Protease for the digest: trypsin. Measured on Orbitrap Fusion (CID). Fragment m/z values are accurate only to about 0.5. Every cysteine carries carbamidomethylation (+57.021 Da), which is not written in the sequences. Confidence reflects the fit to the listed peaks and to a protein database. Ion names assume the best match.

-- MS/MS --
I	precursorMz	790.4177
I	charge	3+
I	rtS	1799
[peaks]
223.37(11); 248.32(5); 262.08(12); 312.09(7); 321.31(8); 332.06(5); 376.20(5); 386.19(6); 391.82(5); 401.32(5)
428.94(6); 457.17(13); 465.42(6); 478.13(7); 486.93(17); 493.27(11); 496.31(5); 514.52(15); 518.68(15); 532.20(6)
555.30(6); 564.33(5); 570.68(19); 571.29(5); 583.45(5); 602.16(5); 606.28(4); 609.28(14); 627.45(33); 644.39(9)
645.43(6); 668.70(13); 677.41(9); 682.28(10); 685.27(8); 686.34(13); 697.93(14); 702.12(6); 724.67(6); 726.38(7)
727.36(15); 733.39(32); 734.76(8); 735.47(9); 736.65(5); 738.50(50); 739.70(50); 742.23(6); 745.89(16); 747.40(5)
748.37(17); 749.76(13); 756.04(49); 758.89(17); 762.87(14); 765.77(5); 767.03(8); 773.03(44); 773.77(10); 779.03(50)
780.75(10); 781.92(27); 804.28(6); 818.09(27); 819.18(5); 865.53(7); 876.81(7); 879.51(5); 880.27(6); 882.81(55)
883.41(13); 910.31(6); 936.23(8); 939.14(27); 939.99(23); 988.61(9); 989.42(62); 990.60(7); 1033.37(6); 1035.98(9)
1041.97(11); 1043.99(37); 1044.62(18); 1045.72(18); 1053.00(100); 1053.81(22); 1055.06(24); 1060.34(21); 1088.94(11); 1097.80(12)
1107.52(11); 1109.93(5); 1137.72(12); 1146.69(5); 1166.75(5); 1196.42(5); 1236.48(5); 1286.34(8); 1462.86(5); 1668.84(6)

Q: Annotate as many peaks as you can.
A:
mz,ion
262.08,y2
745.89,y13^2
818.09,y15^2
882.81,y16^2
939.14,y17^2
988.61,y18^2
1053.00,y19^2
493.27,b4
606.28,b5
879.51,b8
779.03,b15^2
883.41,y7-17
376.20,b3-18
1668.84,b16-17
735.47,b6 or b14^2

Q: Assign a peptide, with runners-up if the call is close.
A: HQQVIESGGLHVIASERHESR
Confidence: secure, 99%

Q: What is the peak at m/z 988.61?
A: That's y18^2 at m/z 988.61, in other words the last 18 residues (VIESGGLHVIASERHESR), charge 2+.